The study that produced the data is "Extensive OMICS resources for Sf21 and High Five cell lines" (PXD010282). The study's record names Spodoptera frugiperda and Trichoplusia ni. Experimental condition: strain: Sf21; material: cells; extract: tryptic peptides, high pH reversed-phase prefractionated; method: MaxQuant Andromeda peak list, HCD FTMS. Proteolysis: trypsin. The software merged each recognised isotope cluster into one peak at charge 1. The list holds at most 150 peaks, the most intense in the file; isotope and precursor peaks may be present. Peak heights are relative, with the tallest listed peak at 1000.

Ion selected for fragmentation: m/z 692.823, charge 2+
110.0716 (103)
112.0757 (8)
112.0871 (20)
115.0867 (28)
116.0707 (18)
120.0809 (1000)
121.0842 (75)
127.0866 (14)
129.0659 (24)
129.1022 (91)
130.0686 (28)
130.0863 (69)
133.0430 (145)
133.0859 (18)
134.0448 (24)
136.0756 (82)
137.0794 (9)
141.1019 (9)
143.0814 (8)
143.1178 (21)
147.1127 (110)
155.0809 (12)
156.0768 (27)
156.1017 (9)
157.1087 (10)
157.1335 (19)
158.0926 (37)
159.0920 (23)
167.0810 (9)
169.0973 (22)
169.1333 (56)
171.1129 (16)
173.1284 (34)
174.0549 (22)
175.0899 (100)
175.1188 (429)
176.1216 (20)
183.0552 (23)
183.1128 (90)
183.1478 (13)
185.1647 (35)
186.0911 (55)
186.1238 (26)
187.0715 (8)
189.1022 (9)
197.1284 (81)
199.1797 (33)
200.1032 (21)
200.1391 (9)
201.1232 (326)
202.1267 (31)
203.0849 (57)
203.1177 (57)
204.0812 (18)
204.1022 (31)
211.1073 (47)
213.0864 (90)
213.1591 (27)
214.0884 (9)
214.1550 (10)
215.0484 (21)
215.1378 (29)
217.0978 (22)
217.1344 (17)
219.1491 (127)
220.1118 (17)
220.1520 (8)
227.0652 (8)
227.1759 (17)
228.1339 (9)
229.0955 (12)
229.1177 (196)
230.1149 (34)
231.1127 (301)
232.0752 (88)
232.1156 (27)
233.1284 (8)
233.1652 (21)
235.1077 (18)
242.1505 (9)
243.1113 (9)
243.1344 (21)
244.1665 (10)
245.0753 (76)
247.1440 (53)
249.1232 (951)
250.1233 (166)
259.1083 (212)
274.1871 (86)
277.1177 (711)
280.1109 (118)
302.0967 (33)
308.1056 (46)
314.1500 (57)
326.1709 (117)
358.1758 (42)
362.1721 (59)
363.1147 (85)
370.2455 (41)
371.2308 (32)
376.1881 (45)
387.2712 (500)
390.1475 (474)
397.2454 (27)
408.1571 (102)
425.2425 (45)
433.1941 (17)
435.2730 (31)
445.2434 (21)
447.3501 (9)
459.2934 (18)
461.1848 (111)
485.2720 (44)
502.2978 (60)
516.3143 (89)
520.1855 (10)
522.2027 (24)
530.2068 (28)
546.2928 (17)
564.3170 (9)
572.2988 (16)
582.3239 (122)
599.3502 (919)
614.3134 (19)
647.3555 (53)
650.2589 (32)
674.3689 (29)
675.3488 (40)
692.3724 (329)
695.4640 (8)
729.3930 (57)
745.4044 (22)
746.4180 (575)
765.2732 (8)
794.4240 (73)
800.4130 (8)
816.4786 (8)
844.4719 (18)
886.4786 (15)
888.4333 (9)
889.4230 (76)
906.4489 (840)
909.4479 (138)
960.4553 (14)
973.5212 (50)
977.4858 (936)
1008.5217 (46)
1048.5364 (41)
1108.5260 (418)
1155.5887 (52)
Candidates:
- EFMAC[Carbamidomethyl]FPDIVR: very strong
Modifications: carbamidomethylation on C5 | Calculated mass: 1383.6315 Da | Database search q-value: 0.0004 | Measured neutral mass: 1383.631 Da | Order taken from the database: E1-F2
Fragment assignments: imm(F) = 120.0809; a(2) = 249.1232; y(8) = 977.4858; y(5) = 599.3502; y(7) = 906.4489; b(2) = 277.1177; y(6) = 746.4180; y(3) = 387.2712; b(3)-H2O = 390.1475; y(1) = 175.1188; y(9) = 1108.5260; internal DI-CO = 201.1232; b(2)-H2O = 259.1083; internal DI = 229.1177; imm(C(cam)) = 133.0430; y(5)-NH3 = 582.3239; internal C[Carbamidomethyl]F-CO = 280.1109; internal PDI = 326.1709; b(4)-H2O = 461.1848; b(3) = 408.1571; internal MA-CO = 175.0899; internal PD = 213.0864; internal AC[Carbamidomethyl] = 232.0752; y(2) = 274.1871; internal MAC[Carbamidomethyl] = 363.1147; y(7)-NH3 = 889.4230; imm(F) isotope = 121.0842; y(4) = 502.2978; y(6)-NH3 = 729.3930; internal MA = 203.0849; internal C[Carbamidomethyl]F = 308.1056; y(4)-NH3 = 485.2720; y(3)-NH3 = 370.2455; y(1)-NH3 = 158.0926; internal IV-CO = 185.1647; internal DI-CO isotope = 202.1267; internal IV = 213.1591; imm(C(cam)) isotope = 134.0448; imm(R-NH3) = 112.0871; y(1) isotope = 176.1216; internal AC[Carbamidomethyl]-CO = 204.0812; y(8)-NH3 = 960.4553; y(1)-H2O = 157.1087; internal C[Carbamidomethyl]FPD = 520.1855; internal PD isotope = 214.0884; y(7)-H2O = 888.4333